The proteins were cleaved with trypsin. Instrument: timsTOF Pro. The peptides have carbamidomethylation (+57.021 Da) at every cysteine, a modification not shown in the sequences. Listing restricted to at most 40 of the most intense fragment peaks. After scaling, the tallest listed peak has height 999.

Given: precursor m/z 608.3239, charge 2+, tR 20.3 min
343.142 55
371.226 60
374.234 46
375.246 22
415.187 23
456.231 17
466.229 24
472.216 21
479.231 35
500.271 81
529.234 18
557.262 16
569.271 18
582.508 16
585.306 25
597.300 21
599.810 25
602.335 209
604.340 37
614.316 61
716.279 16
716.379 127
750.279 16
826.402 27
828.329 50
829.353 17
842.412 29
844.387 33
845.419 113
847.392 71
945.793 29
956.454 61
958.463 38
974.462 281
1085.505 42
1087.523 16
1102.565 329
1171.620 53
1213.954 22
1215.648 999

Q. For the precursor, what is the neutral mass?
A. Result 1214.633 Da; calc: (m/z − 1.00728) × 2.

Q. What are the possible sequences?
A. LKEENPMNIK
Estimated confidence: firm

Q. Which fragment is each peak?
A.
prec: 1215.648
y9: 1102.565
y8: 974.462
y5: 602.335
y6: 716.379
y7: 845.419
b4: 500.271
b5: 614.316
b8: 956.454
b3: 371.226
internal NPM: 343.142
b7: 842.412
y5-NH3: 585.306
prec-NH3²⁺: 599.810
internal PMNI: 456.231

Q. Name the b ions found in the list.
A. b3, b4, b5, b7 and b8.

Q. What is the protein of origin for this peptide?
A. Tyrosine--tRNA ligase (SAMN05444388_104199, A0A1M5MKE5), residues 278 to 287.

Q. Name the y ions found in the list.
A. y5, y6, y7, y8 and y9.

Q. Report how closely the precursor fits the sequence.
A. The deviation from the calculated m/z of 608.3237 is +0.3 ppm.